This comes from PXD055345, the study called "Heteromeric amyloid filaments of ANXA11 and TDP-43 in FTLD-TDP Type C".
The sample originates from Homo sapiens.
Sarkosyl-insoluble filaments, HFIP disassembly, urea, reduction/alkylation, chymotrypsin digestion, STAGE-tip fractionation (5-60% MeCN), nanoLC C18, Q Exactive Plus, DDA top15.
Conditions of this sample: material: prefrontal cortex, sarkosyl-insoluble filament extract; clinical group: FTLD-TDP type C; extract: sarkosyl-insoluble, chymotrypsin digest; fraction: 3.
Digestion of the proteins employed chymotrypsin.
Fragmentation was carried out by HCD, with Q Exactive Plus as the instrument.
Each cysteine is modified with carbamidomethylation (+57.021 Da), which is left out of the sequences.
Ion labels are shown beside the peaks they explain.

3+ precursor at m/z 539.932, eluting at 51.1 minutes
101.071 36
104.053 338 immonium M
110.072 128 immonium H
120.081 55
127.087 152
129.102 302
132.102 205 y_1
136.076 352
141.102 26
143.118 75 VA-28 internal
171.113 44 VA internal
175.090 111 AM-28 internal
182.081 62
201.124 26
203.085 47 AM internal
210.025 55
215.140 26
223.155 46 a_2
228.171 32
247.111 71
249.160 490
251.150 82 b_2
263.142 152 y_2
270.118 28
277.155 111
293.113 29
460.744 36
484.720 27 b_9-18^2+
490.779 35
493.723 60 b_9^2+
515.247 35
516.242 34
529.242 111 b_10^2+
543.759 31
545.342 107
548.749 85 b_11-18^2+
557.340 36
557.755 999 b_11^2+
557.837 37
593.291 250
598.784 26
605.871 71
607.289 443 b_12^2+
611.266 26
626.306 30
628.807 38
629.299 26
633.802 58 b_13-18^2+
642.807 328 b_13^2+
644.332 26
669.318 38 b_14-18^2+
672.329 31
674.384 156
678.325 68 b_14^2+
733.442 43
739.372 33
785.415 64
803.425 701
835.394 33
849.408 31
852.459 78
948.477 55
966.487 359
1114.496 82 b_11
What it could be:
* HIHTHDTSGAGVAAML [near certain]
Modifications: none
Intensity explained: 45%
Bond coverage: 8 of 15
Observed mass: 1616.774 Da
Stretches of unproven order: H1-I2, H3-G9
Apparently also in the isolation window: IYEETRGVL (2+, m/z 540.29): 277.16 -> b_2, 545.34 -> y_5, 674.38 -> y_6, 803.43 -> y_7, 849.41 -> b_7, 948.48 -> b_8, 966.49 -> y_8